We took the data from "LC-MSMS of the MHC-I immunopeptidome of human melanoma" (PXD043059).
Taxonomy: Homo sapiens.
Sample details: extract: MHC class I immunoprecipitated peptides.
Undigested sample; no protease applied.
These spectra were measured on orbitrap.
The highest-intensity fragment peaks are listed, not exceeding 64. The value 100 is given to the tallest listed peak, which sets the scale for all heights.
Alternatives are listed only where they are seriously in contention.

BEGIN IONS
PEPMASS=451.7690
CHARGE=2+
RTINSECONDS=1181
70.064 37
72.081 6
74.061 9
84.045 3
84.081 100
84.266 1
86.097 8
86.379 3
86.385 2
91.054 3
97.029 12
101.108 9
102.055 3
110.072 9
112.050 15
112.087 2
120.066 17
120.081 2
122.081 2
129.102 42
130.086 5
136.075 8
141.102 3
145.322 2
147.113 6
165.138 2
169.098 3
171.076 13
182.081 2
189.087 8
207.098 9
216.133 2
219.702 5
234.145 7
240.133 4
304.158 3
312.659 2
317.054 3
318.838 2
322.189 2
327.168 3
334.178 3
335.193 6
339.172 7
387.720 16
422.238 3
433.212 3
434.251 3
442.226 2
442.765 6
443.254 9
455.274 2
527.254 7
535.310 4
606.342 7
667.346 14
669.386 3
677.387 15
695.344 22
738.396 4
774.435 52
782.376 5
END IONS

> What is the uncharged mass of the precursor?
Taking the proton mass 1.00728 off the m/z and then multiplying by 2 gives 901.523 Da.

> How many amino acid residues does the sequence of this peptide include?
Its length is 9 residues.

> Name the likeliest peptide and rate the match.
{"KPAASITSK": 0.99}

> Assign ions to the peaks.
Imm-P (70.064); Imm-T (74.061); Imm-K-NH3 (84.081); Imm-L/I (86.097); a1 (101.108); y1-H2O (129.102); y1-NH3 (130.086); y1 (147.113); y2-H2O (216.133); y2 (234.145); PAA internal (240.133); PAAS internal (327.168); y3 (335.193); y8²⁺ (387.720); precursor-H2O²⁺ (442.765); precursor-NH3²⁺ (443.254); y5 (535.310); y6 (606.342); b7 (669.386); y7 (677.387); y8 (774.435)

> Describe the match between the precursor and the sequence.
The deviation from the calculated m/z of 451.7689 is +0.2 ppm.

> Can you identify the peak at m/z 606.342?
The ion y6 gives the peak at m/z 606.342; it corresponds to the last 6 residues (ASITSK), charge 1+.

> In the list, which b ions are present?
b7.